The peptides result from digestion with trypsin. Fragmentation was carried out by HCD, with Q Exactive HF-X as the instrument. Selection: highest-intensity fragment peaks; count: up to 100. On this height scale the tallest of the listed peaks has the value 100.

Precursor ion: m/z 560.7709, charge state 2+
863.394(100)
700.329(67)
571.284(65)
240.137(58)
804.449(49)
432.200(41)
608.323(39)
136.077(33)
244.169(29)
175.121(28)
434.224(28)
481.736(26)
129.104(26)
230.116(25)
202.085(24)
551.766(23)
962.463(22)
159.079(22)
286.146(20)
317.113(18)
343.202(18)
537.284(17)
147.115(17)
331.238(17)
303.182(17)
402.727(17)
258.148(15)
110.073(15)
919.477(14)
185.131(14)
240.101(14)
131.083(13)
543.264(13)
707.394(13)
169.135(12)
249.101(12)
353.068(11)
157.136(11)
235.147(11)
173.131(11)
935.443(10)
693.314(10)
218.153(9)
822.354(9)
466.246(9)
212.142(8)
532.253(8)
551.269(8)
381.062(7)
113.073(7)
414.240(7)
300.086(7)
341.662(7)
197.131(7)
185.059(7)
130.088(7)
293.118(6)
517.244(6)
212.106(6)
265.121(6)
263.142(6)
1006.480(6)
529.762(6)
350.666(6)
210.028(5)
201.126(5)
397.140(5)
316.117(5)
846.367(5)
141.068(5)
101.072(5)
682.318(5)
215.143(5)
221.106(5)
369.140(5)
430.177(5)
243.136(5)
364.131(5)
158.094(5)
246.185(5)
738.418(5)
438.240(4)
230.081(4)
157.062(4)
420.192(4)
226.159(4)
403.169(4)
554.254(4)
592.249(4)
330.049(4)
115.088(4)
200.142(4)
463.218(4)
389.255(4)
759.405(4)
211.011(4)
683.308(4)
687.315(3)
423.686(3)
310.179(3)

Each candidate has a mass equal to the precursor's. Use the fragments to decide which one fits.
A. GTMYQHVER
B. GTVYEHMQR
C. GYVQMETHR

It is B, GTVYEHMQR.

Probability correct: 0.99
Identified fragments:
ion	m/z
immonium Q	101.07
immonium H	110.07
a2	131.08
immonium Y	136.08
b2-H2O	141.07
y1-NH3	158.09
b2	159.08
internal-TV-CO	173.13
y1	175.12
internal-TV	201.13
internal-VY-CO	235.15
b3-H2O	240.14
b3	258.15
internal-VY	263.14
internal-YE-CO	265.12
y4^2	286.15
internal-YE	293.12
y2	303.18
y5-H2O^2	341.66
y5^2	350.67
y6-NH3^2	423.69
internal-YEH	430.18
y6^2	432.20
y3	434.22
y7^2	481.74
precursor-H2O^2	551.77
y4-NH3	554.25
y4	571.28
y5-H2O	682.32
y5-NH3	683.31
b6	687.32
y5	700.33
y6-NH3	846.37
y6	863.39
y7	962.46